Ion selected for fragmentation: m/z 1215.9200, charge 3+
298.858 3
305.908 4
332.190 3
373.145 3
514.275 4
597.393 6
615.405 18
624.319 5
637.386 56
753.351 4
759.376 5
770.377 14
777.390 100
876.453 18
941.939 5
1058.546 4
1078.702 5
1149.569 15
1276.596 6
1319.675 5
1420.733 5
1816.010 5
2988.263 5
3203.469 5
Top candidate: AQSLNQQPDFFYAMQLLETTGIC[Carbamidomethyl]IVPGSGFGQK [90%]
Molecular formula: C163H249N41O50S2
Calculated mass: 3644.7643 Da
Error: -7.2 ppm
Intensity explained: 60%
Protein match: alanine transaminase (C32F10.8, O01685)
Neutral mass: 3644.738 Da
Labelled peaks: {"y8": 777.39, "y9": 876.45, "y11": 1149.57, "b7": 770.38, "b11": 1276.60, "y14": 1420.73, "y8-H2O": 759.38, "b6-H2O": 624.32, "y13": 1319.68, "b7-NH3": 753.35, "y3": 332.19}

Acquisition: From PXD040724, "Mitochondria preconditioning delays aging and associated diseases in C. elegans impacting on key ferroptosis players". Origin (species): Caenorhabditis elegans. Conditions of this sample: material: whole worms; extract: tryptic digest of worm lysate. The proteins had been digested by trypsin. Acquired on Q Exactive.